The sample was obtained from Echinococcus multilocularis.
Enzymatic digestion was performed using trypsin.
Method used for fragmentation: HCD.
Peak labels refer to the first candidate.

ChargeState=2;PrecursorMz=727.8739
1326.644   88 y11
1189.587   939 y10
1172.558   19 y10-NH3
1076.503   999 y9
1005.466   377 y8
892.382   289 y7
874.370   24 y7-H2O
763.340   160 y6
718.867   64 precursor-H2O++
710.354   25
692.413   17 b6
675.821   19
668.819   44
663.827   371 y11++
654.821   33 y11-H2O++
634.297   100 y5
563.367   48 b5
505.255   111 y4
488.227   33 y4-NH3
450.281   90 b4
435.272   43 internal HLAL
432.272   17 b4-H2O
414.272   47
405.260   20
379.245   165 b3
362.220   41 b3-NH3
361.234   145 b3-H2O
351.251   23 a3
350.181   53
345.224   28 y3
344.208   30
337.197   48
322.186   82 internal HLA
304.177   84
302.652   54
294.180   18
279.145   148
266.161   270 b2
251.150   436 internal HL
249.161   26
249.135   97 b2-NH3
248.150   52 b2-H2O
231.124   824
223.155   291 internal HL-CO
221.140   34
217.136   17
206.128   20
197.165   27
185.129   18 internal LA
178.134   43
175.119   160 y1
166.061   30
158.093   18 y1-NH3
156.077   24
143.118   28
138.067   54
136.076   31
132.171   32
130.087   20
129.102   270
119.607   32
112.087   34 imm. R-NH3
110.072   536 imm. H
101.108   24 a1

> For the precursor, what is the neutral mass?
From (m/z − 1.00728) × 2 we get 1453.733 Da.

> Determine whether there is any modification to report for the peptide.
Yes, namely carbamidomethylation on C9.

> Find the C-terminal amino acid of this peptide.
The residue is arginine (R).

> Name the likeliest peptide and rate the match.
1. KHLALEEEC(+57.02)GIR (confidence 99%)

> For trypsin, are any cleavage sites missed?
1 altogether: after K1.

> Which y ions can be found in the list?
y1, y3, y4, y5, y6, y7, y8, y9, y10 and y11.

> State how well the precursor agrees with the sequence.
Taking 727.8747 as the calculated m/z, the error equals -1.0 ppm.